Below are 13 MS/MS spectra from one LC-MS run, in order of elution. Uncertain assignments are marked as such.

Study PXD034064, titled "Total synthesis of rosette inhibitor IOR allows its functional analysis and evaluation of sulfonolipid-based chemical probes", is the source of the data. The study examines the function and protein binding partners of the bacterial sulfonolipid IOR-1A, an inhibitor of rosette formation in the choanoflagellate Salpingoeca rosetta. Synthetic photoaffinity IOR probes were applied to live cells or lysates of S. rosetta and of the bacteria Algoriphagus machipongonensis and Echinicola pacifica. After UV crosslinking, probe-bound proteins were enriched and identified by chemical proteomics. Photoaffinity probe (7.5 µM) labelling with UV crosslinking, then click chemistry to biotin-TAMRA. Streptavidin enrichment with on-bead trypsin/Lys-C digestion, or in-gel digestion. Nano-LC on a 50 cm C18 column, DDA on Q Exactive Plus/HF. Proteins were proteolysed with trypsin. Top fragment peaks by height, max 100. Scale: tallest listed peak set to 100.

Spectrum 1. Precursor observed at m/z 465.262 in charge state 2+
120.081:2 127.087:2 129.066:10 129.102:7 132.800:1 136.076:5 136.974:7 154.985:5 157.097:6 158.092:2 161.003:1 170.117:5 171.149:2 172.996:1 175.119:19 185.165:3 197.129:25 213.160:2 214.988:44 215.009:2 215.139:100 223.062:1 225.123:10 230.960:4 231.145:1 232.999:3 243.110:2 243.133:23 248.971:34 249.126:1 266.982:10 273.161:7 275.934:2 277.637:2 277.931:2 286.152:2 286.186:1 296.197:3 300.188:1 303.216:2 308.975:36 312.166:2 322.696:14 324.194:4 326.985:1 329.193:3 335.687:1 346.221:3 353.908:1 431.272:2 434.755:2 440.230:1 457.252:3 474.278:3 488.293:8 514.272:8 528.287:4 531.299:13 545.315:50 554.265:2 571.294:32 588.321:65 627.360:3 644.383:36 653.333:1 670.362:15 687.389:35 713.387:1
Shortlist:
- EIVGGQK(+43.01)R (prob. 0.90)
Backbone bonds with an ion: 6 of 7
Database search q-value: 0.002
Fragment annotation: 175.119 y1+ | 346.221 y2+ | 474.278 y3+ | 531.299 y4+ | 588.321 y5+ | 687.389 y6+ | 243.133 b2+ | 158.092 y1-NH3+ | 329.193 y2-NH3+ | 457.252 y3-NH3+ | 514.272 y4-NH3+ | 571.294 y5-NH3+ | 286.152 y5-NH3++ | 670.362 y6-NH3+ | 335.687 y6-NH3++ | 225.123 b2-H2O+ | 324.194 b3-H2O+ | 215.139 a2+ | 129.102 internal VG-CO | 157.097 internal VG | 185.165 internal IV-CO | 213.160 internal IV | 243.110 internal GGQ

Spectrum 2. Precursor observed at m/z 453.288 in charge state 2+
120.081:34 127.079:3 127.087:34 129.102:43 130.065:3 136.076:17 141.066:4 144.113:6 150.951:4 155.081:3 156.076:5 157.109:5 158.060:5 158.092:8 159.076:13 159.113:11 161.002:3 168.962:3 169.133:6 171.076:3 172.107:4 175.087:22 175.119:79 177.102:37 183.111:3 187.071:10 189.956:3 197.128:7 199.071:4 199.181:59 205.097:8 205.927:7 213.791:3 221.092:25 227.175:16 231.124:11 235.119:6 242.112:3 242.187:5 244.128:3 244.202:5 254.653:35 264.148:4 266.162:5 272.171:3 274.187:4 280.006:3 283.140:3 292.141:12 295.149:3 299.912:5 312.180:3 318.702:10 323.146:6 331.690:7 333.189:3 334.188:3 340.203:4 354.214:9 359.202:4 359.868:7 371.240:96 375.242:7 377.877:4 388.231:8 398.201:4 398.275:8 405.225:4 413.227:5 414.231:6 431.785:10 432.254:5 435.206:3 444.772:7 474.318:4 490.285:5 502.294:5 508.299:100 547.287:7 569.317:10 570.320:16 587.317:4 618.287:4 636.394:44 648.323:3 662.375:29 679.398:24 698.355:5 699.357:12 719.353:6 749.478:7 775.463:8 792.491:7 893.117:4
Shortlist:
- LLK(+43.01)HPVR (prob. 0.90)
Backbone bonds with an ion: 5 of 6
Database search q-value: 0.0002
Fragment annotation: 175.119 y1+ | 274.187 y2+ | 371.240 y3+ | 508.299 y4+ | 254.653 y4++ | 679.398 y5+ | 340.203 y5++ | 227.175 b2+ | 398.275 b3+ | 157.109 y1-H2O+ | 158.092 y1-NH3+ | 354.214 y3-NH3+ | 490.285 y4-H2O+ | 662.375 y5-NH3+ | 331.690 y5-NH3++ | 775.463 y6-NH3+ | 388.231 y6-NH3++ | 199.181 a2+ | 444.772 precursor-NH3++ | 169.133 internal PV-CO | 197.128 internal PV | 235.119 internal HP | 334.188 internal HPV

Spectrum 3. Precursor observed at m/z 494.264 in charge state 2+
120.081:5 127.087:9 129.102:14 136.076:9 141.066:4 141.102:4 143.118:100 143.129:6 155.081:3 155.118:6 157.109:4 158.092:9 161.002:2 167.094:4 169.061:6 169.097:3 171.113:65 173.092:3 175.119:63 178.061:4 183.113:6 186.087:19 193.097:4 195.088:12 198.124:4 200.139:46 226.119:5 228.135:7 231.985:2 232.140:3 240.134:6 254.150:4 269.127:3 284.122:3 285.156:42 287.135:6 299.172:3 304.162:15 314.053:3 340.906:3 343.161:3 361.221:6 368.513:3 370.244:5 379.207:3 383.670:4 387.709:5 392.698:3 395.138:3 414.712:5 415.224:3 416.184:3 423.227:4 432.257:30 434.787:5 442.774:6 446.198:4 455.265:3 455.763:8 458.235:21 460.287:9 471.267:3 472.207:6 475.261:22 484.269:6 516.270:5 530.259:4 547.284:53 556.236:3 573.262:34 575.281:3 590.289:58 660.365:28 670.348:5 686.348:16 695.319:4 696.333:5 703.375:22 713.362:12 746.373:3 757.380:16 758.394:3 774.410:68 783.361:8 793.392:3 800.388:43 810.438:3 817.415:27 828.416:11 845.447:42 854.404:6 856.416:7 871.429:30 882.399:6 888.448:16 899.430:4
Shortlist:
- VANIDK(+43.01)ER (prob. 0.90)
Backbone bonds with an ion: 7 of 7
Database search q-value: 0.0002
Fragment annotation: 175.119 y1+ | 304.162 y2+ | 475.261 y3+ | 590.289 y4+ | 703.375 y5+ | 817.415 y6+ | 888.448 y7+ | 171.113 b2+ | 285.156 b3+ | 157.109 y1-H2O+ | 158.092 y1-NH3+ | 287.135 y2-NH3+ | 458.235 y3-NH3+ | 573.262 y4-NH3+ | 686.348 y5-NH3+ | 800.388 y6-NH3+ | 871.429 y7-NH3+ | 143.118 a2+ | 186.087 internal AN | 200.139 internal NI-CO | 228.135 internal NI | 299.172 internal ANI | 343.161 internal NID

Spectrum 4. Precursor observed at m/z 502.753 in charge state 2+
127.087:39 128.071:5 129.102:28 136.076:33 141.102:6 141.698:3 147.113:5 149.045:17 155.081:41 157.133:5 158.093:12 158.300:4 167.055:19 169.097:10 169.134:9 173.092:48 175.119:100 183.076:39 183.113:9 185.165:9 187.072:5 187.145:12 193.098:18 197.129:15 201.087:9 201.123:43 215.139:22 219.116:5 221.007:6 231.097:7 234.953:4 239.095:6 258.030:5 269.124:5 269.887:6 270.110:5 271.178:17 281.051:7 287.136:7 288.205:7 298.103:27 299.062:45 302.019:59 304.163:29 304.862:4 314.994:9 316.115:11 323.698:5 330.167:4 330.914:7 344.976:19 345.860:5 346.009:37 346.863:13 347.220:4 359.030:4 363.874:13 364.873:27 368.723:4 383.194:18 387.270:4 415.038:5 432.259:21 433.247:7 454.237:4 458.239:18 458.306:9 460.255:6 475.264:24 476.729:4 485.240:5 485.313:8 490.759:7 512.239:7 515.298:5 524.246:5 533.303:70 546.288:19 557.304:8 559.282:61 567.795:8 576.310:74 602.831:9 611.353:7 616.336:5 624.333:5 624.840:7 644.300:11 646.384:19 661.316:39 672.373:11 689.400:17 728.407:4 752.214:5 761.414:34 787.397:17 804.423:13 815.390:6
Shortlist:
- EADITK(+43.01)ER (prob. 0.90)
Backbone bonds with an ion: 6 of 7
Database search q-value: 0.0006
Fragment annotation: 175.119 y1+ | 304.163 y2+ | 475.264 y3+ | 576.310 y4+ | 689.400 y5+ | 804.423 y6+ | 201.087 b2+ | 316.115 b3+ | 158.093 y1-NH3+ | 287.136 y2-NH3+ | 458.239 y3-NH3+ | 559.282 y4-NH3+ | 672.373 y5-NH3+ | 787.397 y6-NH3+ | 183.076 b2-H2O+ | 298.103 b3-H2O+ | 512.239 b5-H2O+ | 173.092 a2+ | 330.167 internal DIT

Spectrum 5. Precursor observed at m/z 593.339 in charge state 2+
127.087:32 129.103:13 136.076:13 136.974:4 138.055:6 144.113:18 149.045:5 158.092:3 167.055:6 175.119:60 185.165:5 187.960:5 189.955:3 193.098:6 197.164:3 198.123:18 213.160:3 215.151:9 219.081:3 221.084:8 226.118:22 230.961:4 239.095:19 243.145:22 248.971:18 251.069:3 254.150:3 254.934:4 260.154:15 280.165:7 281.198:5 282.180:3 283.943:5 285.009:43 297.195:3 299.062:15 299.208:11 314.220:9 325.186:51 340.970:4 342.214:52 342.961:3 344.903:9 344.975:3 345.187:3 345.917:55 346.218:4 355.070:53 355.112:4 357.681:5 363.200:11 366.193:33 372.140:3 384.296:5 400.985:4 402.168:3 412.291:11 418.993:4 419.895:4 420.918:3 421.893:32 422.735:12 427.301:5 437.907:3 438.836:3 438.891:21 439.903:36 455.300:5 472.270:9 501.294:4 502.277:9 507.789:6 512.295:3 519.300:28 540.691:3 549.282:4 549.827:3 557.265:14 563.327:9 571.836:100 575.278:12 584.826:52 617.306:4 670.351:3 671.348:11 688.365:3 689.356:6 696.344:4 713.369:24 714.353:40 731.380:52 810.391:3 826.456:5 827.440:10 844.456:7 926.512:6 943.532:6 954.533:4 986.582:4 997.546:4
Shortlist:
- K(+43.01)AVIPDTSRR (prob. 0.90)
Backbone bonds with an ion: 6 of 9
Fragment annotation: 175.119 y1+ | 519.300 y4+ | 731.380 y6+ | 366.193 y6++ | 844.456 y7+ | 422.735 y7++ | 943.532 y8+ | 472.270 y8++ | 507.789 y9++ | 243.145 b2+ | 342.214 b3+ | 455.300 b4+ | 158.092 y1-NH3+ | 501.294 y4-H2O+ | 502.277 y4-NH3+ | 617.306 y5-NH3+ | 713.369 y6-H2O+ | 714.353 y6-NH3+ | 357.681 y6-NH3++ | 826.456 y7-H2O+ | 827.440 y7-NH3+ | 926.512 y8-NH3+ | 997.546 y9-NH3+ | 226.118 b2-NH3+ | 325.186 b3-NH3+ | 144.113 a1+ | 215.151 a2+ | 314.220 a3+ | 427.301 a4+ | 584.826 precursor-NH3++ | 185.165 internal VI-CO | 213.160 internal VI | 345.187 internal TSR | 557.265 internal PDTSR

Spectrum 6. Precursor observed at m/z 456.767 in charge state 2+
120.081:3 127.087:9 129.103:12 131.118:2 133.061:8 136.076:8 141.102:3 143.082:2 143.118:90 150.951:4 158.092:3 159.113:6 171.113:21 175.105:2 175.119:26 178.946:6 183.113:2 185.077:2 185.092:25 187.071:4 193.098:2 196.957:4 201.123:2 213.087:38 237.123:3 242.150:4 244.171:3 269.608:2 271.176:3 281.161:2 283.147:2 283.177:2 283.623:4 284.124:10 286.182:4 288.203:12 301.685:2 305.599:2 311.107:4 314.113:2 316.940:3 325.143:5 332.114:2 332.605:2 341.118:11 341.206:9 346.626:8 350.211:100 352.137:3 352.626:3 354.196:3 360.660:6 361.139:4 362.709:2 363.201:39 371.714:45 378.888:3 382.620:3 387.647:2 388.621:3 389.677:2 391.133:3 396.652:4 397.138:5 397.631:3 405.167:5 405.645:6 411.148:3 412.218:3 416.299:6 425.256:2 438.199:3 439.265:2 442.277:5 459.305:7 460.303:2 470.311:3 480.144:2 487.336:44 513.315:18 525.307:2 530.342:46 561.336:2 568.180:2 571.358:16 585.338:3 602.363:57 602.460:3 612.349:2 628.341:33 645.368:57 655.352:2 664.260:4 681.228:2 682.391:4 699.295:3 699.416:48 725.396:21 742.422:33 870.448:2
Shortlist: unassigned

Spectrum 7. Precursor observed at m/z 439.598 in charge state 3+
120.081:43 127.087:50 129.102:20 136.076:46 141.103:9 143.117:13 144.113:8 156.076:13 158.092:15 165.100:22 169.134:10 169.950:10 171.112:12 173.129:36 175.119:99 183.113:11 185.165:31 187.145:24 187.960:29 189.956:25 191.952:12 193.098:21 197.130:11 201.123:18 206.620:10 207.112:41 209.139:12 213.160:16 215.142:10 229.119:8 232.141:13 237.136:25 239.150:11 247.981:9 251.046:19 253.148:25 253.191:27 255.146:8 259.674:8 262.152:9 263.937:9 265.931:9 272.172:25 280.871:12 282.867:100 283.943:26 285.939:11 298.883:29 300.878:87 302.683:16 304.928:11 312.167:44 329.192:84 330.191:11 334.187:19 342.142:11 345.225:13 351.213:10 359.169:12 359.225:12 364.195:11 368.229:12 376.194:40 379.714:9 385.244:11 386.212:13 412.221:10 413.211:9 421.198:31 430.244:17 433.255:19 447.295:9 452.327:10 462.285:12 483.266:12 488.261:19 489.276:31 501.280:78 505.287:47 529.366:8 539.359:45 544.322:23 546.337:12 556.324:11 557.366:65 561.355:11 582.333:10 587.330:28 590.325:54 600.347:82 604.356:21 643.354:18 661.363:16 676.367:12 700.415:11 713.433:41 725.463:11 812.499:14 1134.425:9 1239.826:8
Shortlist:
- K(+43.01)PVHVIVATPGR (prob. 0.45)
- (+43.01)-KPVHVIVATPGR (prob. 0.40)
Fragment annotation (best match): 175.119 y1+ | 232.141 y2+ | 329.192 y3+ | 165.100 y3++ | 430.244 y4+ | 501.280 y5+ | 600.347 y6+ | 713.433 y7+ | 812.499 y8+ | 368.229 b3+ | 505.287 b4+ | 253.148 b4++ | 604.356 b5+ | 302.683 b5++ | 359.225 b6++ | 158.092 y1-NH3+ | 312.167 y3-NH3+ | 413.211 y4-NH3+ | 206.620 y4-H2O++ | 207.112 y4-NH3++ | 483.266 y5-H2O+ | 582.333 y6-H2O+ | 488.261 b4-NH3+ | 587.330 b5-NH3+ | 700.415 b6-NH3+ | 144.113 a1+ | 334.187 internal PVH | 385.244 internal IVAT | 433.255 internal PVHV | 546.337 internal PVHVI

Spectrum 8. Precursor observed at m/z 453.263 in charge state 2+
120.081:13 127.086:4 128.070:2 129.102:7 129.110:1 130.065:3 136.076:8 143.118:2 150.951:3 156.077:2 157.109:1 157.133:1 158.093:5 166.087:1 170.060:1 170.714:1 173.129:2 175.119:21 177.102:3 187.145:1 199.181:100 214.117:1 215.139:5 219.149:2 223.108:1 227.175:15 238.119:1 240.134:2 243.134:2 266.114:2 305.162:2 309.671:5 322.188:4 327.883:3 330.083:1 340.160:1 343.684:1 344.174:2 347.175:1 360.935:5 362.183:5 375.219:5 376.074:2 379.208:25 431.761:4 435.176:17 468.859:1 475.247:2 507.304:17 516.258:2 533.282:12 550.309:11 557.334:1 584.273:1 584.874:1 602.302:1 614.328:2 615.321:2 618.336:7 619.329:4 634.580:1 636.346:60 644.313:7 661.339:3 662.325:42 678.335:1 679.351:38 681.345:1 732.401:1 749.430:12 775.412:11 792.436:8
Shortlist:
- LIEK(+43.01)GFR (prob. 0.85)
Backbone bonds with an ion: 6 of 6
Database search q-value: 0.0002
Fragment annotation: 175.119 y1+ | 322.188 y2+ | 379.208 y3+ | 550.309 y4+ | 679.351 y5+ | 792.436 y6+ | 227.175 b2+ | 157.109 y1-H2O+ | 158.093 y1-NH3+ | 305.162 y2-NH3+ | 362.183 y3-NH3+ | 533.282 y4-NH3+ | 661.339 y5-H2O+ | 662.325 y5-NH3+ | 775.412 y6-NH3+ | 199.181 a2+ | 215.139 internal IE-CO | 243.134 internal IE | 120.081 immonium F

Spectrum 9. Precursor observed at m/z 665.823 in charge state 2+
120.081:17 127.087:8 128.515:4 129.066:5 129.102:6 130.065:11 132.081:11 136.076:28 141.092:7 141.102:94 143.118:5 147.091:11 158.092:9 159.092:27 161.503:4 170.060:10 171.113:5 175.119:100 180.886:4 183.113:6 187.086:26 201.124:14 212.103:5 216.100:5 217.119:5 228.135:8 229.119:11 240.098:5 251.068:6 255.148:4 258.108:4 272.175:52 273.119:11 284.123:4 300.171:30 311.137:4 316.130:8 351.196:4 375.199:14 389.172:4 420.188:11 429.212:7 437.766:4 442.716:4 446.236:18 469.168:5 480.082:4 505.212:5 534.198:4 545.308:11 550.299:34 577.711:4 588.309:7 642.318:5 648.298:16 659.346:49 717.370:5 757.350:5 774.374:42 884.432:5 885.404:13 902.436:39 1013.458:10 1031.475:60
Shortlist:
- LWEQN(+0.98)NVAAER (prob. 0.99)
Backbone bonds with an ion: 8 of 10
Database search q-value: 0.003
Fragment annotation: 175.119 y1+ | 375.199 y3+ | 446.236 y4+ | 545.308 y5+ | 659.346 y6+ | 774.374 y7+ | 902.436 y8+ | 1031.475 y9+ | 300.171 b2+ | 429.212 b3+ | 885.404 b7+ | 158.092 y1-NH3+ | 642.318 y6-NH3+ | 757.350 y7-NH3+ | 442.716 y8-H2O++ | 1013.458 y9-H2O+ | 272.175 a2+ | 143.118 internal VA-CO | 171.113 internal VA | 240.098 internal EQ-H2O | 258.108 internal EQ | 316.130 internal WE | 159.092 immonium W

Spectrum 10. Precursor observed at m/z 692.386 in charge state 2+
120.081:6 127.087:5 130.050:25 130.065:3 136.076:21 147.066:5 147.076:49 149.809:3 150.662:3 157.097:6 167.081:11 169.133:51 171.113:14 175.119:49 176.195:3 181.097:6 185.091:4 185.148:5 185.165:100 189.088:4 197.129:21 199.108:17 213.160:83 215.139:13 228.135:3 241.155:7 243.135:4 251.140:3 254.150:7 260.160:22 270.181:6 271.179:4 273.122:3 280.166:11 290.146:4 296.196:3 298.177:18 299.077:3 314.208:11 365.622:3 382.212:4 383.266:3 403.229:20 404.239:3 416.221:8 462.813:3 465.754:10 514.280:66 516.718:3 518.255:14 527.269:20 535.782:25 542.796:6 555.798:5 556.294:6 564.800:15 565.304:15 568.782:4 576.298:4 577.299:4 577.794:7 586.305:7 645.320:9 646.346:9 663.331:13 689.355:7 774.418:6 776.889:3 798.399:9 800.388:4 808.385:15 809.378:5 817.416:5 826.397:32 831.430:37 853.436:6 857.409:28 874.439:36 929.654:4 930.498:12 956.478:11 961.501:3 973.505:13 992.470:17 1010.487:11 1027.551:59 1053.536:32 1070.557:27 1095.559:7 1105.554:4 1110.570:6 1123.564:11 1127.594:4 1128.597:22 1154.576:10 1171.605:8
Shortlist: not identified

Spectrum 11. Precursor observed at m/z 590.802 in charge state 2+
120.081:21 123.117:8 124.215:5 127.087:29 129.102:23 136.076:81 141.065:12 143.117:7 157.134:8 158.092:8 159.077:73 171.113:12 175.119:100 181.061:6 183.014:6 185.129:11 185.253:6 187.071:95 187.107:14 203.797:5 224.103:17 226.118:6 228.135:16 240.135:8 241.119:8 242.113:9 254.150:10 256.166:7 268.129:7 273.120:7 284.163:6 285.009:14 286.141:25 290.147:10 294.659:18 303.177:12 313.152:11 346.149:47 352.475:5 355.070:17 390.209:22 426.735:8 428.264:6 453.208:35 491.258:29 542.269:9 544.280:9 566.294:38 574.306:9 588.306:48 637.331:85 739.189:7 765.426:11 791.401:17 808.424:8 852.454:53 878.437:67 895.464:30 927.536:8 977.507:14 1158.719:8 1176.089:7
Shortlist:
- DAVSK(+43.01)ALYDR (prob. 0.90)
Backbone bonds with an ion: 8 of 9
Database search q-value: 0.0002
Fragment annotation: 175.119 y1+ | 290.147 y2+ | 453.208 y3+ | 566.294 y4+ | 637.331 y5+ | 808.424 y6+ | 895.464 y7+ | 187.071 b2+ | 286.141 b3+ | 158.092 y1-NH3+ | 273.120 y2-NH3+ | 791.401 y6-NH3+ | 878.437 y7-NH3+ | 977.507 y8-NH3+ | 268.129 b3-H2O+ | 159.077 a2+ | 143.117 internal AV-CO | 157.134 internal AL-CO | 171.113 internal AV | 185.129 internal AL | 187.107 internal VS | 136.076 immonium Y

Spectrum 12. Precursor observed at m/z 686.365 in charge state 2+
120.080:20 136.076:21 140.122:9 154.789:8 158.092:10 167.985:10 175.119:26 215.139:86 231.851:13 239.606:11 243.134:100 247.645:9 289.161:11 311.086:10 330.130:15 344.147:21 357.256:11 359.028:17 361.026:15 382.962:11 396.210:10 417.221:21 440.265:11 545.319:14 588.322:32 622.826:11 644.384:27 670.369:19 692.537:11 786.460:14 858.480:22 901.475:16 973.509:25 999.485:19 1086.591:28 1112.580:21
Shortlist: unidentified

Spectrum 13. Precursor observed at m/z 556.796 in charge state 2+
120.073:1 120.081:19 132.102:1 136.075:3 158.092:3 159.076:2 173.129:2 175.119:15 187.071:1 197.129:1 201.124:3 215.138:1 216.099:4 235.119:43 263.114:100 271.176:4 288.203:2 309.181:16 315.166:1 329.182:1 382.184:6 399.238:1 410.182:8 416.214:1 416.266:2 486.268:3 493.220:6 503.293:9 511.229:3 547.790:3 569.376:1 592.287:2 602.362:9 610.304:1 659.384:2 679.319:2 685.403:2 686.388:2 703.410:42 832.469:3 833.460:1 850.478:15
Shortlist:
- (+43.01)-TALSHGSQLR (prob. 0.40)
Fragment annotation: 175.119 y1+ | 288.203 y2+ | 416.266 y3+ | 503.293 y4+ | 216.099 b2+ | 329.182 b3+ | 416.214 b4+ | 158.092 y1-NH3+ | 271.176 y2-NH3+ | 399.238 y3-NH3+ | 486.268 y4-NH3+ | 592.287 b6-H2O+ | 679.319 b7-H2O+ | 547.790 precursor-H2O++